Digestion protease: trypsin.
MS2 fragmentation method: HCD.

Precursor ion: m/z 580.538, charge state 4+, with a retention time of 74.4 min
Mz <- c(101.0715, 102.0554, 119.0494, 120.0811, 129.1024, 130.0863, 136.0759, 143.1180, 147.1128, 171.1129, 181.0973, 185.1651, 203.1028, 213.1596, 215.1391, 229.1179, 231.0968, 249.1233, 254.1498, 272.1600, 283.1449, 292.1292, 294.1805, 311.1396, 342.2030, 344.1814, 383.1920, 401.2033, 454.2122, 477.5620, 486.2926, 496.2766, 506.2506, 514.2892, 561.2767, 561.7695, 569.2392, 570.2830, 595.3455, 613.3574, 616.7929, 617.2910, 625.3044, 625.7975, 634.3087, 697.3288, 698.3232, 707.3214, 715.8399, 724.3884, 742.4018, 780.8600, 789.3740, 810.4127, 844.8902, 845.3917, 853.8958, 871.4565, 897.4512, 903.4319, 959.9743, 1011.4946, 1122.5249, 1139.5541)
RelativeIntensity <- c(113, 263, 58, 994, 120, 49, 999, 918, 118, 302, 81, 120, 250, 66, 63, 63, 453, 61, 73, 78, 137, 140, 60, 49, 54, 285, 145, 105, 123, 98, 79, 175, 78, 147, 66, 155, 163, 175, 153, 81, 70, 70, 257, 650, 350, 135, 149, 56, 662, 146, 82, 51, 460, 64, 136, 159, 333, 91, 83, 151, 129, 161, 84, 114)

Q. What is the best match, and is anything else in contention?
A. GLTELVEFYQQNSLKDC[+57.0215]FK
Assignment confidence: near certain, 99%

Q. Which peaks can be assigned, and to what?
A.
147.1128 → y1
294.1805 → y2
454.2122 → y3
569.2392 → y4
697.3288 → y5
810.4127 → y6
897.4512 → y7
1011.4946 → y8
506.2506 → y8(2+)
1139.5541 → y9
570.2830 → y9(2+)
634.3087 → y10(2+)
715.8399 → y11(2+)
477.5620 → y11(3+)
789.3740 → y12(2+)
853.8958 → y13(2+)
903.4319 → y14(2+)
959.9743 → y15(2+)
171.1129 → b2
272.1600 → b3
401.2033 → b4
514.2892 → b5
613.3574 → b6
742.4018 → b7
129.1024 → y1-H2O
130.0863 → y1-NH3
1122.5249 → y9-NH3
561.2767 → y9-H2O(2+)
561.7695 → y9-NH3(2+)
625.3044 → y10-H2O(2+)
625.7975 → y10-NH3(2+)
707.3214 → y11-NH3(2+)
780.8600 → y12-NH3(2+)
844.8902 → y13-H2O(2+)
254.1498 → b3-H2O
383.1920 → b4-H2O
496.2766 → b5-H2O
595.3455 → b6-H2O
724.3884 → b7-H2O
871.4565 → b8-H2O
143.1180 → a2
486.2926 → a5
185.1651 → int(LV-CO)
203.1028 → int(TE-CO)
213.1596 → int(LV)
215.1391 → int(LT)
229.1179 → int(VE)
231.0968 → int(TE)
283.1449 → int(FY-CO)
292.1292 → int(YQ)
311.1396 → int(FY)
342.2030 → int(ELV)
344.1814 → int(LTE)
101.0715 → immonium Q
102.0554 → immonium E
120.0811 → immonium F
136.0759 → immonium Y
845.3917 → y13-H2O(2+) M+1

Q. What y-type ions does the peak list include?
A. y1, y2, y3, y4, y5, y6, y7, y8, y9, y10, y11, y12, y13, y14 and y15.

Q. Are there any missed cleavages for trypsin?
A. Yes, 1; the enzyme did not cut after K15.